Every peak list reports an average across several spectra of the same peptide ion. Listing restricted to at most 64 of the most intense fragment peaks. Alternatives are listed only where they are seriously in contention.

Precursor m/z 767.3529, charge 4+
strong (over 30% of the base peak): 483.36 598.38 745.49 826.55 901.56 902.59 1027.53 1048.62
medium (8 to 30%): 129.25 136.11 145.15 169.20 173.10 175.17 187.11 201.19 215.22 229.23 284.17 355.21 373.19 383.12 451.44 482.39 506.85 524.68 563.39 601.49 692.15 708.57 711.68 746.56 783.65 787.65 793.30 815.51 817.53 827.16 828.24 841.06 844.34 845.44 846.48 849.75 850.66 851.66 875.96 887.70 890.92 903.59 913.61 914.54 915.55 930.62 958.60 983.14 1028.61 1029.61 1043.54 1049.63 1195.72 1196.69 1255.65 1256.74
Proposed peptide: ATMEDAHSALLDLDSETAFFGVFDGHGGR
Conf.: very strong, 99%
PTMs: none | Elemental formula: C133H196N36O46S | Explained intensity: 47% | Stretches of unproven order: A1-T2, M3-A9, L11-D12, L13-E16, T17-A18, G21-V22, G25-G28
Assignments: 175.17 is y1 | 483.36 is y5 | 598.38 is y6 | 745.49 is y7 | 901.56 is y9 | 451.44 is y9 2+ | 1048.62 is y10 | 1195.72 is y11 | 173.10 is b2 | 914.54 is b9 | 1027.53 is b10 | 1255.65 is b12 | 850.66 is b16 2+ | 215.22 is y2-NH3 | 826.55 is y8-H2O | 783.65 is y15-H2O 2+ | 145.15 is y3 2+ or a2 | 746.56 is y7 isotope | 915.55 is b9 isotope | 1028.61 is b10 isotope | 1049.63 is y10 isotope | 1196.69 is y11 isotope | 1256.74 is b12 isotope

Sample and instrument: Organism(s): Zea mays. The experiment used HCD for fragmentation. Fragments were measured at unit resolution, so match them within 0.5 m/z.